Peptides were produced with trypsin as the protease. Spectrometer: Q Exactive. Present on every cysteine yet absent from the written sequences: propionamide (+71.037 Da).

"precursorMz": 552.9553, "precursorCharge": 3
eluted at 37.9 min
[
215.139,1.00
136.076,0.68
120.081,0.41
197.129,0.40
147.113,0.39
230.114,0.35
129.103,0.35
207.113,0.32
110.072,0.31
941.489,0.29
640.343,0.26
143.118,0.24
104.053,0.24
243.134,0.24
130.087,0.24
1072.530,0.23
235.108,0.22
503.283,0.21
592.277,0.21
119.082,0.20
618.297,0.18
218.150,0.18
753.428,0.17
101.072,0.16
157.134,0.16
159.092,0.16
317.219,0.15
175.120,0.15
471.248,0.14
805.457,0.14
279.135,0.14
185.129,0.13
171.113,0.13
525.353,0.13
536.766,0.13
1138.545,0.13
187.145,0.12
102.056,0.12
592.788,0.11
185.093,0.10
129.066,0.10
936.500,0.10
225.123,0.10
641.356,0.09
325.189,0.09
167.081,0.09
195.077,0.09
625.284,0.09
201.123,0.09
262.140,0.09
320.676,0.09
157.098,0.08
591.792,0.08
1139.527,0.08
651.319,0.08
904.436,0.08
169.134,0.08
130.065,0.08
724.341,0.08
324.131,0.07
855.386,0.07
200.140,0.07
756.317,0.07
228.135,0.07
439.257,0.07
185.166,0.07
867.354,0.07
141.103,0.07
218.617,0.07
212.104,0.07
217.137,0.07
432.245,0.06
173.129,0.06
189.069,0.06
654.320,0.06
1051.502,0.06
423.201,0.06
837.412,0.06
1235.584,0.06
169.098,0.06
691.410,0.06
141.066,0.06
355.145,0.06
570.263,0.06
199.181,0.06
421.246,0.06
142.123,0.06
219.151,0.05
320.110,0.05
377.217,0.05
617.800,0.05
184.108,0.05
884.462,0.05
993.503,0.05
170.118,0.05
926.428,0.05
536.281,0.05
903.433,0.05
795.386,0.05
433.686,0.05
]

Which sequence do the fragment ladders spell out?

Precursor m/z 552.9553 at 3+ works out to 1655.844 Da neutral mass.

Series: y; read from: C-terminus; start: water plus a proton (19.018):
y1 147.113: +128.095 = K
y2 218.150: +71.037 = A
y3 317.219: +99.069 = V
y4 432.245: +115.026 = D
y5 503.283: +71.038 = A
y6 640.343: +137.060 = H
y7 753.428: +113.085 = L/I
y8 884.462: +131.034 = M
y9 941.489: +57.027 = G
y10 1072.530: +131.041 = M
From the end of the y ladder to the whole peptide (MH+): 584.32 = a gap of unknown composition

b ladder, starting at 1.007 for a proton, read from the N-terminus:
b2 243.134: +242.127 = possibly E + L/I, or K + N (order not shown)
b(n) 904.436: +661.302 = a gap of unknown composition

Across the two ladders, b 243.134 to the complement of y 1072.530: 342.19 = possibly R + W (order not shown)

The steps fix [gap 242.127][gap 342.19]MGMLHADVAK, where a mass stands for residues that they leave open. Mass does not tell L from I, so L stands for either.

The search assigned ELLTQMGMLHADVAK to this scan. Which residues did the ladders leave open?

EL accounts for the 242.127 gap (calc. 242.127).
LTQ accounts for the 342.19 gap (calc. 342.190).
Peptide mass: 1655.837 Da (calculated).

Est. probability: 99%
Fragment assignments: 147.113 (y1 +K), 218.150 (y2 +A), 317.219 (y3 +V), 432.245 (y4 +D), 503.283 (y5 +A), 640.343 (y6 +H), 320.676 (y6^2), 753.428 (y7 +L), 377.217 (y7^2), 884.462 (y8 +M), 941.489 (y9 +G), 471.248 (y9^2), 1072.530 (y10 +M), 536.766 (y10^2), 651.319 (y12^2 +TQ), 243.134 (b2 +EL), 904.436 (b8), 129.103 (y1-18), 130.087 (y1-17), 200.140 (y2-18), 201.123 (y2-17), 591.792 (y11-18^2), 225.123 (b2-18), 439.257 (b4-18), 102.056 (a1), 215.139 (a2), 320.110 (internal-MGM), 324.131 (internal-HAD), 423.201 (internal-HADV), 101.072 (imm(Q)), 104.053 (imm(M)), 110.072 (imm(H))